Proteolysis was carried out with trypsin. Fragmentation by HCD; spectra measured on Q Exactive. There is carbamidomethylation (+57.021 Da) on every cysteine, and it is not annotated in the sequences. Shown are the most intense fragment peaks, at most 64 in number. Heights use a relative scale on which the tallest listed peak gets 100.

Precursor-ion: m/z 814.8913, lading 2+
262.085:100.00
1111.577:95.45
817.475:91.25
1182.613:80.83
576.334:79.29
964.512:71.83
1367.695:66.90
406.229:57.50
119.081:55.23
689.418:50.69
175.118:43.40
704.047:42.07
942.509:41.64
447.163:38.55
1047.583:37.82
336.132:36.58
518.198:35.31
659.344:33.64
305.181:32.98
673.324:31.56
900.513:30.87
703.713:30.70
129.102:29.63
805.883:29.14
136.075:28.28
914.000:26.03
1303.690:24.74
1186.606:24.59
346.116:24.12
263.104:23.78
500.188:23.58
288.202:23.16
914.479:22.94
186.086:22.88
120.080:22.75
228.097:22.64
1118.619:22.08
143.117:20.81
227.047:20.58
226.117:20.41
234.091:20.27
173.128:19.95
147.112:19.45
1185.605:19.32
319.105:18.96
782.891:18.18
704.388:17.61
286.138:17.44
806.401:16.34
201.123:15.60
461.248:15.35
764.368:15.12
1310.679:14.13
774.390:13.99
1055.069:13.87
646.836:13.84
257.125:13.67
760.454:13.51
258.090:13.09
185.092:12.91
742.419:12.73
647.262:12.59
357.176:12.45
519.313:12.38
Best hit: TCGQAYMGAIGLTGTK (0.99)
Modified residues: only the fixed ones
Calculated mass: 1627.7698 Da
Cleavages seen: 13 of 15
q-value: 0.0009
Specificity: one end was not made by the enzyme
Order not shown by the fragments: Y6-M7, G14-T15
Fragment assignments:
- y1-H2O, 129.102
- immonium Y, 136.075
- y1, 147.112
- int. GQ, 186.086
- a2, 234.091
- int. GQA, 257.125
- b2, 262.085
- y3, 305.181
- b3, 319.105
- int. CGQ, 346.116
- y4, 406.229
- b4, 447.163
- b5-H2O, 500.188
- b5, 518.198
- y5, 519.313
- y6, 576.334
- y13-H2O++, 646.836
- y7, 689.418
- y8, 760.454
- y15++, 764.368
- precursor-H2O++, 805.883
- y9, 817.475
- y11, 1111.577
- y12, 1182.613
- y13, 1310.679
- y14, 1367.695